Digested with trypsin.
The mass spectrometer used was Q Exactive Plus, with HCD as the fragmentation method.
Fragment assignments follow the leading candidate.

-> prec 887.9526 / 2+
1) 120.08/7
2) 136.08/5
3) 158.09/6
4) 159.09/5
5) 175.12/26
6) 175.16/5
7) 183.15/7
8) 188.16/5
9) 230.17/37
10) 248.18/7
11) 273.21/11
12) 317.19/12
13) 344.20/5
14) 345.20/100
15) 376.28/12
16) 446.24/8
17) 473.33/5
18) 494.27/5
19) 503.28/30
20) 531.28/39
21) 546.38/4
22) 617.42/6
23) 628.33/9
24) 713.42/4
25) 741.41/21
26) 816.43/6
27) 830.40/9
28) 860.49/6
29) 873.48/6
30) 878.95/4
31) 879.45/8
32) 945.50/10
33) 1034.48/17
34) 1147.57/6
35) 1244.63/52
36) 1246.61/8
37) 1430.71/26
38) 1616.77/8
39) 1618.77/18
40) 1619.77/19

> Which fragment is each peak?
* 120.08 = Imm-F
* 158.09 = y1-NH3
* 159.09 = Imm-W
* 175.12 = y1
* 230.17 = intact tag
* 317.19 = y3
* 345.20 = b1
* 446.24 = y4
* 503.28 = a2
* 531.28 = b2
* 628.33 = b3
* 713.42 = a4
* 741.41 = b4
* 830.40 = y8
* 878.95 = precursor-H2O(2+)
* 879.45 = precursor-H2O(2+)+i
* 945.50 = b6
* 1034.48 = y10
* 1147.57 = y11
* 1244.63 = y12
* 1430.71 = y13

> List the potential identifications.
[TMT6plex]-DWPIFGPASEEAAR, probability 99%

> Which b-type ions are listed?
b1, b2, b3, b4 and b6.

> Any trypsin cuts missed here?
No missed sites.